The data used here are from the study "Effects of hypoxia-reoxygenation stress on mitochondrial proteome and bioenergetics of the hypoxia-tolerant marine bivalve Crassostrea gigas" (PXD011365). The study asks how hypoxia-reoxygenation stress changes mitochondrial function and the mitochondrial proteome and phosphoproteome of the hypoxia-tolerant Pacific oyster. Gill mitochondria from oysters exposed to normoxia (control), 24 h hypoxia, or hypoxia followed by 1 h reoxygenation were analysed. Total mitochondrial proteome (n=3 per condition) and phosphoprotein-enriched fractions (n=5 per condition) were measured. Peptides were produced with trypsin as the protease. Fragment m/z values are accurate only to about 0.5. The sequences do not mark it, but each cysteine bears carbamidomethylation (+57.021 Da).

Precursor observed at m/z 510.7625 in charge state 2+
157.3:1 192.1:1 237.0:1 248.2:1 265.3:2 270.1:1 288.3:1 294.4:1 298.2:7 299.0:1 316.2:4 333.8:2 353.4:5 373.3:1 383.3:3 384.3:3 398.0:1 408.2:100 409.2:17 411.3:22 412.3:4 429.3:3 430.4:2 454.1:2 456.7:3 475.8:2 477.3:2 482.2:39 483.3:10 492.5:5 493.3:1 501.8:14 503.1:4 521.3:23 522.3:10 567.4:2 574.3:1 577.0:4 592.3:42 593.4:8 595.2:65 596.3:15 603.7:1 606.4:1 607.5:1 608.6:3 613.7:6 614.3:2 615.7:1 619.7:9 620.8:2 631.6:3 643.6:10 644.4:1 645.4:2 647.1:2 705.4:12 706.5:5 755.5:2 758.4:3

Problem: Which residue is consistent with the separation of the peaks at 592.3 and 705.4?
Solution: Observed 113.1, residue mass 113.1, matched to leucine or isoleucine (L/I).

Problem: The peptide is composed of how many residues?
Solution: 8 residues long.

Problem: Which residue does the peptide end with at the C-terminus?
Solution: Lysine (K)

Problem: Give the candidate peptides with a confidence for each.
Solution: EWIALCTK
Confidence: 99%
Alternatives: none found

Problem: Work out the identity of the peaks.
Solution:
298.2	b2-H2O
316.2	b2
353.4	y6 2+
408.2	y3
409.2	y3 M+1
411.3	b3-H2O
412.3	b3-H2O M+1
429.3	b3
482.2	b4-H2O
483.3	b4-H2O M+1
501.8	precursor-H2O 2+
521.3	y4
522.3	y4 M+1
592.3	y5
593.4	y5 M+1
705.4	y6
706.5	y6 M+1